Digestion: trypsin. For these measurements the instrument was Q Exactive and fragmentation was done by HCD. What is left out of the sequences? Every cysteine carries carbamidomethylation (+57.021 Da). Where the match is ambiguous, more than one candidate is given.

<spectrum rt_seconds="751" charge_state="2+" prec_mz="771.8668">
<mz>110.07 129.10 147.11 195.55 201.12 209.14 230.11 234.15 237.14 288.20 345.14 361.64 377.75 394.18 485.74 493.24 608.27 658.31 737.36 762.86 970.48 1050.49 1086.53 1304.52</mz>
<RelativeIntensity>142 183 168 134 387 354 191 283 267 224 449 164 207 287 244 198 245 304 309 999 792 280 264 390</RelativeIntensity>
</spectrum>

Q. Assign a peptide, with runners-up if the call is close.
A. EVTQDPHKDVCSK
Estimated probability: 99%

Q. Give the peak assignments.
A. 147.11 (y(1)) | 234.15 (y(2)) | 394.18 (y(3)) | 493.24 (y(4)) | 608.27 (y(5)) | 970.48 (y(8)) | 485.74 (y(8)^2+) | 1050.49 (b(9)) | 129.10 (y(1)-18) | 201.12 (a(2)) | 762.86 (precursor-18^2+) | 230.11 (TQ internal) | 345.14 (TQD internal) | 110.07 (immonium H)

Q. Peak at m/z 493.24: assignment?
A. m/z 493.24 = y(4); the last 4 residues (VCSK), charge 1+.